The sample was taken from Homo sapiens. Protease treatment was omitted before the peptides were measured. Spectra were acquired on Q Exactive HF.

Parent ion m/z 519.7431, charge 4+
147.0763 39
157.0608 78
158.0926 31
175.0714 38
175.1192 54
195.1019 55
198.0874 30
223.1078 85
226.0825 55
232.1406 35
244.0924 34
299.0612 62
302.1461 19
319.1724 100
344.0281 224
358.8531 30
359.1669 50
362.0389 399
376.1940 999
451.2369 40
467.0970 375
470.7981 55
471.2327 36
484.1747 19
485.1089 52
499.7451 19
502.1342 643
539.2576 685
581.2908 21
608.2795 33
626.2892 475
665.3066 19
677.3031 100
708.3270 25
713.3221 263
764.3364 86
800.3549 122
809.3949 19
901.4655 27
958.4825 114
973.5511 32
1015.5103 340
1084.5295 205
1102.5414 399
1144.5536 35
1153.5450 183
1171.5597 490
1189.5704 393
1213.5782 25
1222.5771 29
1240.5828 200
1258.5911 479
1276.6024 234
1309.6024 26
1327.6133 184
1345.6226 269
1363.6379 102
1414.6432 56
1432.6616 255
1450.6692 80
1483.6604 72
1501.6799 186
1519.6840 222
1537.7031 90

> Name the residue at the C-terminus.
It is arginine (R).

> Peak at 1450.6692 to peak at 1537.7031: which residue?
Spacing 87.0339 -> serine (S), residue mass 87.0320.

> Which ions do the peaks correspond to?
175.1192 [y1+ +R] | 232.1406 [y2+ +G] | 319.1724 [y3+ +S] | 376.1940 [y4+ +G] | 539.2576 [y5+ +Y] | 626.2892 [y6+ +S] | 713.3221 [y7+ +S] | 800.3549 [y8+ +S] | 901.4655 [b8+] | 451.2369 [b8++] | 958.4825 [b9+ +G] | 1015.5103 [b10+ +G] | 1102.5414 [b11+ +S] | 1189.5704 [b12+ +S] | 1276.6024 [b13+ +S] | 1363.6379 [b14+ +S] | 1450.6692 [b15+ +S] | 1537.7031 [b16+ +S] | 158.0926 [y1-NH3+] | 302.1461 [y3-NH3+] | 359.1669 [y4-NH3+] | 608.2795 [y6-H2O+] | 471.2327 [b9-NH3++] | 499.7451 [b10-NH3++] | 1084.5295 [b11-H2O+] | 1171.5597 [b12-H2O+] | 1258.5911 [b13-H2O+] | 1345.6226 [b14-H2O+] | 1432.6616 [b15-H2O+] | 1519.6840 [b16-H2O+] | 147.0763 [internal SS-CO] | 157.0608 [internal SS-H2O] | 175.0714 [internal SS]

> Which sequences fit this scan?
KPRNQGGYGGSSSSSSYGSGR
Reliability: 0.99
Alternative assignments: none in contention

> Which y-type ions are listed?
y1, y2, y3, y4, y5, y6, y7 and y8.